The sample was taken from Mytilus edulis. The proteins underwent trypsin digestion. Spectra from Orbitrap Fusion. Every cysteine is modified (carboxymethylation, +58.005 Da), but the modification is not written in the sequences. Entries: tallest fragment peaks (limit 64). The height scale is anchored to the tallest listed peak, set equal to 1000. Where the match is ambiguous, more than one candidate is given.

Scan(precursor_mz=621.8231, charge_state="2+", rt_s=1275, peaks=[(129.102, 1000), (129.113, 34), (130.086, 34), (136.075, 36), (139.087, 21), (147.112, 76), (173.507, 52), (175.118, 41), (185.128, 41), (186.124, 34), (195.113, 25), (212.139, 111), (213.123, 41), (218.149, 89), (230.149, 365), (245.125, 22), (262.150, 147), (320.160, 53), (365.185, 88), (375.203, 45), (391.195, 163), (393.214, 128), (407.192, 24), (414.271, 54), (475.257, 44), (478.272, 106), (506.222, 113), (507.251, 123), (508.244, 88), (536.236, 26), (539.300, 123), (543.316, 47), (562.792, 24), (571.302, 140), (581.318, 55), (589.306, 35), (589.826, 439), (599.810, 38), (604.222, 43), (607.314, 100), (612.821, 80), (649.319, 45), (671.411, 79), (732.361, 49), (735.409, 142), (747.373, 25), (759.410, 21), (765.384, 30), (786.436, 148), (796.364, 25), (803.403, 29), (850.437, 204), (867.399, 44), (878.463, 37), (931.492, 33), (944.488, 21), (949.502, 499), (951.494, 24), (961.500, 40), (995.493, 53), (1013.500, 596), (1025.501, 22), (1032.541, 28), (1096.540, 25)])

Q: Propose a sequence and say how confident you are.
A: TKYDKELM[+15.9949]AK (prob. 0.99)

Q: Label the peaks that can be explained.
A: y1-H2O (129.10), y8 (1013.50), y8-CH4SO (949.50), prec-CH4SO^2 (589.83), b2 (230.15), y7 (850.44), y7-CH4SO (786.44), y6 (735.41), y9^2 (571.30), b3 (393.21), y8^2 (507.25), y9-CH4SO^2 (539.30), b2-H2O (212.14), y4 (478.27), y5 (607.31), y2 (218.15), b4 (508.24), y3 (365.19), prec-H2O^2 (612.82), y6-CH4SO (671.41), y1 (147.11), y4-CH4SO (414.27), y8-H2O (995.49), y5-CH4SO (543.32), b3-H2O (375.20), y8-CH4SO^2 (475.26), b2-NH3 (213.12), b8-CH4SO (961.50), b7 (878.46), imm. Y (136.08), y5-H2O (589.31), y1-NH3 (130.09), b6 (765.38), b9-CH4SO (1032.54), internal-YDKE (536.24), b6-H2O (747.37), b9 (1096.54), y9-NH3^2 (562.79), internal-KYD (407.19), b8 (1025.50)

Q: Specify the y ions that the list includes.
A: y1, y2, y3, y4, y5, y6, y7, y8 and y9.

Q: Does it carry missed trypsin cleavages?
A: The count is 2, after K2 and K5.

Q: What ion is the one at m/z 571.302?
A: m/z 571.302, ion y9^2, the last 9 residues (KYDKELMAK), charge 2+.

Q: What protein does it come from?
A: Paramyosin (MEDL_24660, A0A8S3RM96), residues 299 to 308.